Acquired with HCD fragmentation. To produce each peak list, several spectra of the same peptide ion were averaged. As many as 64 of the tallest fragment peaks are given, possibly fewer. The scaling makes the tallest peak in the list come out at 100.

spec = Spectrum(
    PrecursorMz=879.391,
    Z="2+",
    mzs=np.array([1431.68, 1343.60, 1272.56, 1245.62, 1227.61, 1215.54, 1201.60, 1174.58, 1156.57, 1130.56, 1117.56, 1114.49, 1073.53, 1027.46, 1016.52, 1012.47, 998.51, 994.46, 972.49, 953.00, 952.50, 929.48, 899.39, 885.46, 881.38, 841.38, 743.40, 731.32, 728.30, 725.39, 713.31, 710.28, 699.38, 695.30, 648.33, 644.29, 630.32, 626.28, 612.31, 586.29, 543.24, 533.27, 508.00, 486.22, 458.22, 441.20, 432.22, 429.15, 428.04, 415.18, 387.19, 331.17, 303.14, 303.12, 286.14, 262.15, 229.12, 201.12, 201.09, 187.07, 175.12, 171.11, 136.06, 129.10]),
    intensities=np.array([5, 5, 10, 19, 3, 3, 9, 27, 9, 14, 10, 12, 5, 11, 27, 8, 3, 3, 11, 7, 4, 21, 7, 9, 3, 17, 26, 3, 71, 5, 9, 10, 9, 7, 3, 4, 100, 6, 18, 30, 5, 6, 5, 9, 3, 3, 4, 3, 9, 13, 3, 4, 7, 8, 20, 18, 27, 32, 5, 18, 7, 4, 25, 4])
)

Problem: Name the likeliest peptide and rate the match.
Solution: DLGEAGTSWLPTTS(ph)SR (prob. 85%); DLGEAGTSWLPTTSS(ph)R (prob. 10%)

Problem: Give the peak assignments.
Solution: y6-H3PO4 = 630.32, y6 = 728.30, a2 = 201.12, y9-H3PO4 = 1016.52, y11-H3PO4 = 1174.58, b2 = 229.12, y7-H3PO4 = 743.40, y8-H3PO4 = 929.48, b3 = 286.14, y12-H3PO4 = 1245.62, int. GE = 187.07, y2 = 262.15, y7 = 841.38, b4 = 415.18, y9 = 1114.49, y8 = 1027.46, y10-H3PO4 = 1117.56, y11 = 1272.56, y6-H2O = 710.28, b8-H2O = 713.31, b5 = 486.22, b10-H2O = 1012.47, y1 = 175.12, b9-H2O = 899.39, b7-H2O = 626.28, y5-H3PO4 = 533.27, b6 = 543.24, y14-H3PO4 = 1431.68, y12 = 1343.60, int. EA = 201.09, b7 = 644.29, y4-H3PO4 = 432.22, int. LG = 171.11, y3-H3PO4 = 331.17, y3 = 429.15, a4 = 387.19, y10 = 1215.54, a5 = 458.22, b8 = 731.32

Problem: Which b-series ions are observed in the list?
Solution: b2, b3, b4, b5, b6, b7 and b8.

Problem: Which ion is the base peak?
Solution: The ion observed at m/z 630.32 is y6-H3PO4. It represents the last 6 residues (PTTSSR), charge 1+ after loss of phosphoric acid.

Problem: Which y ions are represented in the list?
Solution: y1, y2, y3, y6, y7, y8, y9, y10, y11 and y12.